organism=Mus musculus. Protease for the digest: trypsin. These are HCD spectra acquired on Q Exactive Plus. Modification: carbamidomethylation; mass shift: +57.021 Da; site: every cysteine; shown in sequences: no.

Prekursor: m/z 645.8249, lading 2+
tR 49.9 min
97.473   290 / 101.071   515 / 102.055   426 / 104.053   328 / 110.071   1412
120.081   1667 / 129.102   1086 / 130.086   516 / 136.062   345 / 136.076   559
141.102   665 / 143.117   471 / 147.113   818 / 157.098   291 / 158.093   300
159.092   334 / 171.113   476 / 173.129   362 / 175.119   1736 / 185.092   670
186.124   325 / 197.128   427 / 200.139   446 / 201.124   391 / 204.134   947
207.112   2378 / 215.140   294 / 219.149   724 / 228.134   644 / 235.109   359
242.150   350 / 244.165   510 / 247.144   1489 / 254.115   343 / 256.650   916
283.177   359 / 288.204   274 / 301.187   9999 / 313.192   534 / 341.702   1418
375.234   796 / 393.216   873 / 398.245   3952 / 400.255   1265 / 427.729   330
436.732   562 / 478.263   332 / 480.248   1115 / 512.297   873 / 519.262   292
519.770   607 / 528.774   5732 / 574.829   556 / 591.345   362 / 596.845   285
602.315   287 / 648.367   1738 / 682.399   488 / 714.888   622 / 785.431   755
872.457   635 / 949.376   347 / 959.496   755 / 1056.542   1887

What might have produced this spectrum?
SFPSSHGLTTTR, very high

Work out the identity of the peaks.
110.071 is H immonium; 120.081 is F immonium; 158.093 is y1-NH3; 175.119 is y1; 207.112 is a2; 235.109 is b2; 393.216 is y7++; 427.729 is y8-H2O++; 436.732 is y8++; 478.263 is y4; 480.248 is y9++; 519.770 is y10-H2O++; 528.774 is y10++; 591.345 is y5; 602.315 is y11++; 648.367 is y6; 785.431 is y7; 872.457 is y8; 959.496 is y9; 1056.542 is y10